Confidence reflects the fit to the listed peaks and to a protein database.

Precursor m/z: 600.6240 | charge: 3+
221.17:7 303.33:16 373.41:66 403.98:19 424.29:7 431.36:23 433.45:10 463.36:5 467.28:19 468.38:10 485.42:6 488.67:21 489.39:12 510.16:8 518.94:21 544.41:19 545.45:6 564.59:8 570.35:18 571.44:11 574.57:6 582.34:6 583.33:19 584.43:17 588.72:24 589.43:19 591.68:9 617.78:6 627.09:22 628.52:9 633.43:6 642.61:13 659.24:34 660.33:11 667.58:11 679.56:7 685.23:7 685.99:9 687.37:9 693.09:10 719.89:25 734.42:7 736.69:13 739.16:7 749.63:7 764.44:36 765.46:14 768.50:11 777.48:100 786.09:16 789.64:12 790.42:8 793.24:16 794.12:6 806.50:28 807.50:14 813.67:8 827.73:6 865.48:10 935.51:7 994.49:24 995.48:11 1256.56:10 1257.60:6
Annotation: 303.33 (y2 +QR), 431.36 (y3 +Q), 544.41 (y4 +L), 659.24 (y5 +D), 806.50 (y6 +F), 403.98 (y6++), 935.51 (y7 +E), 518.94 (y8++ +T), 667.58 (y11++ +PSL), 467.28 (b4), 764.44 (b7 +PSL), 865.48 (b8 +T), 433.45 (b8++), 994.49 (b9 +E), 1256.56 (b11 +FD), 749.63 (b13++ +LQ), 813.67 (b14++ +Q), 789.64 (y13-H2O++), 633.43 (b6-H2O), 424.29 (b8-H2O++), 545.45 (y4 isotope), 660.33 (y5 isotope), 765.46 (b7 isotope), 807.50 (y6 isotope), 995.48 (b9 isotope), 1257.60 (b11 isotope)
Proposed peptide: FGFDPSLTEFDLQQR
Match confidence: 99%
Modified residues: none | Precursor neutral mass: 1798.850 Da | Order taken from the database: F1-D4, P5-L7

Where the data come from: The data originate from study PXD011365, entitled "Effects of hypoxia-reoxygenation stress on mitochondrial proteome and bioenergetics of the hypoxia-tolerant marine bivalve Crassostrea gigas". Species of origin: Magallana gigas. Conditions of this sample: material: gill mitochondria; extract: phosphoprotein-enriched mitochondrial proteins. Digestion enzyme: trypsin. Low-resolution MS/MS; allow 0.5 m/z on fragment masses.